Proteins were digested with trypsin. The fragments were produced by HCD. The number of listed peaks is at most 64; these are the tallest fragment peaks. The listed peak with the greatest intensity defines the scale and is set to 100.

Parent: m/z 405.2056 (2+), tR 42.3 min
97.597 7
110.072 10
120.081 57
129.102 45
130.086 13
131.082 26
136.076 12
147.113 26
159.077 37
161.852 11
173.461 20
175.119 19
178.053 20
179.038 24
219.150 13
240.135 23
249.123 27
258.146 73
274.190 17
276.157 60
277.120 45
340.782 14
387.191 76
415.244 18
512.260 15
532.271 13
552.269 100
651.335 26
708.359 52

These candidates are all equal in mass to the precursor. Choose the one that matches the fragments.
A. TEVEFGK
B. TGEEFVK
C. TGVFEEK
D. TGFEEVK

C
The b and y ions that match come to 2 for A, 4 for B, 7 for C and 4 for D.

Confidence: confident, 99%
What each peak is: 120.08 (imm(F)), 129.10 (y1-H2O+), 130.09 (y1-NH3+), 131.08 (a2+), 147.11 (y1+), 159.08 (b2+), 240.14 (b3-H2O+), 249.12 (int(FE-CO)), 258.15 (b3+), 276.16 (y2+), 277.12 (int(FE)), 387.19 (y3-H2O+), 552.27 (y4+), 651.34 (y5+), 708.36 (y6+)